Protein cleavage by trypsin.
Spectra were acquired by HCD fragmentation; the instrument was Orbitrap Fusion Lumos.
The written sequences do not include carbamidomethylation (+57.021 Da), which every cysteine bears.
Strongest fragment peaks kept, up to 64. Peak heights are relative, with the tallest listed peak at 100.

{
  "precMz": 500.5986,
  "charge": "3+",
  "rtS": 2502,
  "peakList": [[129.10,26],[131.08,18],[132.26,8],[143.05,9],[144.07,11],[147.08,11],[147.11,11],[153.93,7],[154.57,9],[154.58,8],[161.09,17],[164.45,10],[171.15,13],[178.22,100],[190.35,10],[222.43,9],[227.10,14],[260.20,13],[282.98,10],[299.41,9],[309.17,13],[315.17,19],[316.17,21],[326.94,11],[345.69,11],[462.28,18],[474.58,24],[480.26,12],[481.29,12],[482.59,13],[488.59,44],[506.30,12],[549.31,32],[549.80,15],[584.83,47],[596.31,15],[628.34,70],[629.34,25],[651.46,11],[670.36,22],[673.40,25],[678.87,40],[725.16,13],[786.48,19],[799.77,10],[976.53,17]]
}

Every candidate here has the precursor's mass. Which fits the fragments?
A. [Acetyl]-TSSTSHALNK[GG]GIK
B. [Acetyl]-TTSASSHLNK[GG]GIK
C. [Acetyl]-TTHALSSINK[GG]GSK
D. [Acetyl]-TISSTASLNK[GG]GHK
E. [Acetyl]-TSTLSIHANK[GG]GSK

It's B: [Acetyl]-TTSASSHLNK[GG]GIK. The counts of b and y ions that match are 6 for A, 10 for B, 4 for C, 3 for D and 4 for E.

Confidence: 95%
Matched peaks: {"y1-H2O": 129.10, "b1": 144.07, "y1": 147.11, "b2-H2O": 227.10, "y2": 260.20, "y7^2+": 462.28, "y9^2+": 549.31, "y10^2+": 584.83, "y11^2+": 628.34, "y12-NH3^2+": 670.36, "y5": 673.40, "y12^2+": 678.87, "y6": 786.48}